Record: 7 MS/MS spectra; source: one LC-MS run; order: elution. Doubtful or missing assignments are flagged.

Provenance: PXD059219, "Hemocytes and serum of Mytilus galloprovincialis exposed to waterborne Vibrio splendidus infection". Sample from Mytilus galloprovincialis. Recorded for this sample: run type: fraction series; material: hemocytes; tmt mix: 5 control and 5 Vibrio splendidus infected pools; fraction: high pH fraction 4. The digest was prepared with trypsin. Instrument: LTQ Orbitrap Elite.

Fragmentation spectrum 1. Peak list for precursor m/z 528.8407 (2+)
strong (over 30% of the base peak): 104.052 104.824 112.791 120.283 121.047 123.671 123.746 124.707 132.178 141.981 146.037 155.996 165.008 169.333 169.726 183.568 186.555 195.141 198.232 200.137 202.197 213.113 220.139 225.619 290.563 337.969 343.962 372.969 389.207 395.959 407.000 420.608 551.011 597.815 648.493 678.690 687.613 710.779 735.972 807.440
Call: none found
Precursor neutral mass: 1055.667 Da

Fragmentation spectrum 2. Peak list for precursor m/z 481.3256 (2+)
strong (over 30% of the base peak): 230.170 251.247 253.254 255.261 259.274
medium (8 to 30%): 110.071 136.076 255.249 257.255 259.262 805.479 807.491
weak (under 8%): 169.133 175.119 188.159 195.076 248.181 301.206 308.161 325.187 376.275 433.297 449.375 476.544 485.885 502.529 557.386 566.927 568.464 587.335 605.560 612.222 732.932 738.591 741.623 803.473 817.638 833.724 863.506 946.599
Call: unidentified
Precursor neutral mass: 960.637 Da

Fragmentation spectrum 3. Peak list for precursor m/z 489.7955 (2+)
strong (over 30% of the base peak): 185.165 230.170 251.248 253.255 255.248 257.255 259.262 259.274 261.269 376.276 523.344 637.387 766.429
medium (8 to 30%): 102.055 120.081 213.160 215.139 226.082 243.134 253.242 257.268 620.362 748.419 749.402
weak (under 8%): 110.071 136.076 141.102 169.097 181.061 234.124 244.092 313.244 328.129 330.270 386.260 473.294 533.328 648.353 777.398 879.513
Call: no peptide assigned
Precursor neutral mass: 977.576 Da

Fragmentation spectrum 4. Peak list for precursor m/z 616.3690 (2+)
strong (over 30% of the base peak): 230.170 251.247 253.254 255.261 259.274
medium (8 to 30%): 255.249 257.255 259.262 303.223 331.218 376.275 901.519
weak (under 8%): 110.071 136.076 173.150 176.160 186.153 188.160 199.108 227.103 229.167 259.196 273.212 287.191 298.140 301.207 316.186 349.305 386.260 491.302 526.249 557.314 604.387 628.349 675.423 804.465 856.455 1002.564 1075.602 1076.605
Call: (+229.16)-TPEALDK(+229.16) 95%
Elemental formula: C49[13C]8H96N10[15N]2O17
Error: +0.7 ppm
Intensity explained: 33%
Taxon: Mytilus galloprovincialis
Precursor neutral mass: 1230.723 Da
Residues the ladder does not order: none
Peak labels:
whole tag	230.170
internal PEA	298.140
a1+	303.223
b1+	331.218
y1+	376.275
y2+	491.302
internal PEALD	526.249
b3+	557.314
y3+	604.387
b4+	628.349
y4+	675.423
y5+	804.465
b6+	856.455
y6+	901.519

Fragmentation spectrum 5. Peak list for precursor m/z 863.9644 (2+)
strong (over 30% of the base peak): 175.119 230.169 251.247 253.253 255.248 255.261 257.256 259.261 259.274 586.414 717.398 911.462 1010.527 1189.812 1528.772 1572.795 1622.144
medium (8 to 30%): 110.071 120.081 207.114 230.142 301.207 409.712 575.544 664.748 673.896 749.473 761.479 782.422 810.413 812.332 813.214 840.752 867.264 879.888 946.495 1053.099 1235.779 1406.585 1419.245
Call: (+229.16)-TASLDVEPVYTFR 70%
Precursor neutral mass: 1725.914 Da
Peak labels:
F immonium	120.081
y1+	175.119
whole tag	230.169
b5+	717.398
y6+	782.422
y7+	911.462
y8+	1010.527

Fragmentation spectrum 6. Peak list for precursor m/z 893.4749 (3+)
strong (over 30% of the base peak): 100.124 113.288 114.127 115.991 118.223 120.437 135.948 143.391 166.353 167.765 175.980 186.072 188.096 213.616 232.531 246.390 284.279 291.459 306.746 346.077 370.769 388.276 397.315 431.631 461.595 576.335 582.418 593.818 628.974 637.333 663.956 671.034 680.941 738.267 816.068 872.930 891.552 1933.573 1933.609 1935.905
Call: (+229.16)-IVVTTAQEDSM(+15.99)SRISRGSRPSR 60% or (+229.16)-RYDDQLSQQAK(+229.16)LNEENLR 10%
Precursor neutral mass: 2677.403 Da
Peak labels, taking the likeliest candidate:
y17+	1935.905

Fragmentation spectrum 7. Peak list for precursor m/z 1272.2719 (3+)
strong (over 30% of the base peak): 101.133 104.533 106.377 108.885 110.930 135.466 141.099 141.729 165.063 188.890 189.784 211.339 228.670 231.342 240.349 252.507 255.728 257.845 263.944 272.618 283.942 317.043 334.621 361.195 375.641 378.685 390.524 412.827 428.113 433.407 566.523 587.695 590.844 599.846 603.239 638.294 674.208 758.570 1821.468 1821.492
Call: no peptide assigned
Precursor neutral mass: 3813.794 Da